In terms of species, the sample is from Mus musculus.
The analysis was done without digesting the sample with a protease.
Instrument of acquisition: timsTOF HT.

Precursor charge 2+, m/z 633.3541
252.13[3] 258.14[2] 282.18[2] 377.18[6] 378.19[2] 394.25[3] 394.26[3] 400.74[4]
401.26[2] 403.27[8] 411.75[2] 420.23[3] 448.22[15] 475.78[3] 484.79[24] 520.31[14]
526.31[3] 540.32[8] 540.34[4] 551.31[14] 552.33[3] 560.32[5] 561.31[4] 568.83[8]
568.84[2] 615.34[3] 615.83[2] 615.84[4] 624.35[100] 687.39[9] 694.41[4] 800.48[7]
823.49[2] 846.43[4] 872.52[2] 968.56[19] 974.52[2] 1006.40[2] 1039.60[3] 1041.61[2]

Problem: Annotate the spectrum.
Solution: 258.14: y2-NH3 | 377.18: b4-H2O | 400.74: y6²⁺ | 403.27: y3 | 448.22: b5-H2O | 484.79: y8²⁺ | 520.31: y9²⁺ | 526.31: internal-LFHK | 540.32: y4 | 551.31: b10-H2O²⁺ | 560.32: b10²⁺ | 561.31: b6-H2O | 568.83: y10²⁺ | 624.35: prec-H2O²⁺ | 687.39: y5 | 694.41: internal-PALFHK | 800.48: y6 | 968.56: y8 | 974.52: b9-NH3 | 1039.60: y9

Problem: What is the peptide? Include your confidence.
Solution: EPAPALFHKKQ (confidence 99%)

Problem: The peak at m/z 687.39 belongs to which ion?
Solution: The signal at m/z 687.39 is annotated y5: the last 5 residues (FHKKQ), charge 1+.